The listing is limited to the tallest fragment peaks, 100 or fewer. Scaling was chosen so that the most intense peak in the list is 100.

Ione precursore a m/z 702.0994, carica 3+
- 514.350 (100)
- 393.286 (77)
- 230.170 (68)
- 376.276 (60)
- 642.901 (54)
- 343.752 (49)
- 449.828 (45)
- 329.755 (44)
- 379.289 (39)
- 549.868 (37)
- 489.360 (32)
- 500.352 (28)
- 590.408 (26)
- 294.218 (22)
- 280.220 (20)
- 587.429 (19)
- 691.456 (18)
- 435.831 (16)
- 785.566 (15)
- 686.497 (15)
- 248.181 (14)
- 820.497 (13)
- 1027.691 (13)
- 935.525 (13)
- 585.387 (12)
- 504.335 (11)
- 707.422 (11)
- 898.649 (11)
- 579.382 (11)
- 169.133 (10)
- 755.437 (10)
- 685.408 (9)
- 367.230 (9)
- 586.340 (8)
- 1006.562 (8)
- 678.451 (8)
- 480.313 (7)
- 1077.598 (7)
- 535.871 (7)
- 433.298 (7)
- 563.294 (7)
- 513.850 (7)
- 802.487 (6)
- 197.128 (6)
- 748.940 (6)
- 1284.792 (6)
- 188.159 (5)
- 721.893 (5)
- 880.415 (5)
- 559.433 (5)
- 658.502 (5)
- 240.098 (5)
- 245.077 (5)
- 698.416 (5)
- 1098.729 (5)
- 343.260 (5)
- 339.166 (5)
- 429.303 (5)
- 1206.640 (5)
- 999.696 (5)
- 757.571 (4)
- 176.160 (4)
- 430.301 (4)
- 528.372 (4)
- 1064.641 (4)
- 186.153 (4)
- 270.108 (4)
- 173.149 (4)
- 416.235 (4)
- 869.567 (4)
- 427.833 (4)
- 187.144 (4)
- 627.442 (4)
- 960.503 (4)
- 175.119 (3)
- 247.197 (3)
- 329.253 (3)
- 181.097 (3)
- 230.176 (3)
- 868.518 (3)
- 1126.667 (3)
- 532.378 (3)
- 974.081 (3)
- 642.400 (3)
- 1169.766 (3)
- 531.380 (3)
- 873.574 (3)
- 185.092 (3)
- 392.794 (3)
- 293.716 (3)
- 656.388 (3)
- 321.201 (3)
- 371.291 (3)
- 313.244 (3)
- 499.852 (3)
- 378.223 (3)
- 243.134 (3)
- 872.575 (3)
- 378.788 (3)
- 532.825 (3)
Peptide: [TMT6plex]-K[TMT6plex]VVLEAADETTLK[TMT6plex]
Probability: 99%
Mods: a TMT 6/10/11-plex tag on the N-terminus, a TMT 6/10/11-plex tag on K1 and a TMT 6/10/11-plex tag on K13 | Formula: C86[13C]12H169N18[15N]3O28 | Matched intensity: 64% | Bond coverage: 12 of 12 | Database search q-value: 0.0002 | Protein: peptidyl-tRNA hydrolase (Ptrhd1, D3ZBG6) | Position in protein: 80-92 | Organism: Rattus norvegicus
Fragment matches:
514.350: b5^2+
393.286: b3^2+
230.170: tag ion
376.276: y1
642.901: b8^2+
343.752: b2^2+
449.828: b4^2+
549.868: b6^2+
489.360: y2
590.408: y3
294.218: b1^2+
587.429: b1
691.456: y4
785.566: b3
686.497: b2
820.497: y5
1027.691: b5
935.525: y6
585.387: b7^2+
707.422: b9^2+
898.649: b4
1006.562: y7
1077.598: y8
802.487: y5-H2O
748.940: b10-H2O^2+
1284.792: b8
559.433: a1
658.502: a2
245.077: internal DE
698.416: b9-H2O^2+
1098.729: b6
1206.640: y9
999.696: a5
757.571: a3
1169.766: b7
243.134: internal LE

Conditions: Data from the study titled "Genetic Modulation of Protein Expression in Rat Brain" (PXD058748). Taxon: Rattus norvegicus. Sample conditions: material: whole brain. Digestion was done with trypsin. MS2 spectra: HCD, acquired on Orbitrap Fusion.